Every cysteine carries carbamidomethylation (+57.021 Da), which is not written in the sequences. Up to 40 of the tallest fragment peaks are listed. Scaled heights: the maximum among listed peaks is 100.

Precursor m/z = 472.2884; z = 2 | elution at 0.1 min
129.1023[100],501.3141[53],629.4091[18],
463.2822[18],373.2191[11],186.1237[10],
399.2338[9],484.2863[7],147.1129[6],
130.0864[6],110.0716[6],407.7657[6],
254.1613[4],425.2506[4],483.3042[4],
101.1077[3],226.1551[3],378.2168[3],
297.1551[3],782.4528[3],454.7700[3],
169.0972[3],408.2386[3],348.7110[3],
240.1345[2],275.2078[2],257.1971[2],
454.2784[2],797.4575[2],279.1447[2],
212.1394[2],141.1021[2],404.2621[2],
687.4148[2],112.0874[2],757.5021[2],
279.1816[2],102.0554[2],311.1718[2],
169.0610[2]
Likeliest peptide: EGKKPRTK - 99%
Mods: none; Monoisotopic mass: 942.5611 Da; Intensity explained: 85%; Bonds covered: 7 of 7; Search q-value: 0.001; Precursor neutral mass: 942.562 Da
Peaks accounted for:
y(1)-H2O	129.1023
y(4)	501.3141
y(5)	629.4091
p-H2O²⁺	463.2822
internal GK	186.1237
b(7)²⁺	399.2338
y(4)-NH3	484.2863
y(1)	147.1129
y(1)-NH3	130.0864
y(7)²⁺	407.7657
internal PR	254.1613
b(4)-H2O	425.2506
y(4)-H2O	483.3042
immonium K	101.1077
internal KP	226.1551
b(3)-H2O	297.1551
b(6)²⁺	348.7110
internal KK	257.1971
b(7)	797.4575
y(3)	404.2621
immonium R-NH3	112.0874
y(6)	757.5021
a(1)	102.0554
b(2)-H2O	169.0610

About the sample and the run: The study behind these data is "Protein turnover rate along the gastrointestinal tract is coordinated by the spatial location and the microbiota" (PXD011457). Taxonomy: Mus musculus. Sample details: fraction: SAX fraction pH 11. The protease here was trypsin. Fragmentation method: HCD.